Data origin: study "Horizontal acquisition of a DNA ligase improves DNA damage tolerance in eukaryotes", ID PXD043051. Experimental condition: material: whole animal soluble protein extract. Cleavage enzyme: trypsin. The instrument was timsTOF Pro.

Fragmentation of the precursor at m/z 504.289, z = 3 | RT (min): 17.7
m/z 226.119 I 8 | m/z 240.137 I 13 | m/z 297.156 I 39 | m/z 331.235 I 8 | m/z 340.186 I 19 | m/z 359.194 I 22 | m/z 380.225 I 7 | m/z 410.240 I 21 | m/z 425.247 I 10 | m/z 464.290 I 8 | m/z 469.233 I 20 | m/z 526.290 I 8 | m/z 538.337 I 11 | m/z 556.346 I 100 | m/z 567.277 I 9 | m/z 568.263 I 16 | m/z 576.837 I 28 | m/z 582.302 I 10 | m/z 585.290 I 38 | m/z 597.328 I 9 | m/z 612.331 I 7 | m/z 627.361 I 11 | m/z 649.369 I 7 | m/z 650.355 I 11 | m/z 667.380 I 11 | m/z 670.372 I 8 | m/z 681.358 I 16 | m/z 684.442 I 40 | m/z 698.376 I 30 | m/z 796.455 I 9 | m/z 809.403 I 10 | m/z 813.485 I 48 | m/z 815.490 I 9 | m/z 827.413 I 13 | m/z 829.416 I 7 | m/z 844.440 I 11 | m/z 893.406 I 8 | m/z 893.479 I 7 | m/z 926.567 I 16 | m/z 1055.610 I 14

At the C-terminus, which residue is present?
K = lysine.

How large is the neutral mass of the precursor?
1509.845 Da, the result of (m/z minus 1.00728) times 3.

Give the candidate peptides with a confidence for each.
KETPELEKPQAIK
Estimated confidence: 99%

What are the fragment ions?
331.235: y3 | 556.346: y5 | 684.442: y6 | 813.485: y7 | 926.567: y8 | 1055.610: y9 | 576.837: y10++ | 627.361: y11++ | 359.194: b3 | 585.290: b5 | 698.376: b6 | 827.413: b7 | 796.455: y7-NH3 | 240.137: b2-H2O | 567.277: b5-H2O | 568.263: b5-NH3 | 809.403: b7-H2O | 582.302: b10-NH3++ | 226.119: int(PQ) | 297.156: int(PQA) | 340.186: int(PEL) | 410.240: int(PQAI) | 469.233: int(PELE) | 597.328: int(PELEK)